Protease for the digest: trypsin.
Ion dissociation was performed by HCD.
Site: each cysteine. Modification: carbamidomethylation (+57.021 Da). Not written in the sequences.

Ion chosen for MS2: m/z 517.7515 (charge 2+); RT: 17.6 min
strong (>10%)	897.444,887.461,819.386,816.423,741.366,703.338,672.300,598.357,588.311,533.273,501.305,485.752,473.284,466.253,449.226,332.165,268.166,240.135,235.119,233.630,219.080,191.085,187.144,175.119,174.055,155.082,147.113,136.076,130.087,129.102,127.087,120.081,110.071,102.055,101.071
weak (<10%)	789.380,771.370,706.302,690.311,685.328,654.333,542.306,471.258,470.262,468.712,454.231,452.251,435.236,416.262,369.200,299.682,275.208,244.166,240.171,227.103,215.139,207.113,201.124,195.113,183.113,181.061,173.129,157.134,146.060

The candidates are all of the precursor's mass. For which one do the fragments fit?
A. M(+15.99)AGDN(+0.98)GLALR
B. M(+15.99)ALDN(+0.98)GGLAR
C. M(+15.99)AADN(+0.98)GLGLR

(B)

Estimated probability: 0.99
Explained peaks: 703.338 is y7 | 191.085 is a2 | 588.311 is y6 | 816.423 is y8 | 473.284 is y5 | 219.080 is b2 | 175.119 is y1 | 332.165 is b3 | 887.461 is y9 | 268.166 is b3-64 | 485.752 is p-64^2+ | 155.082 is b2-64 | 416.262 is y4 | 685.328 is y7-18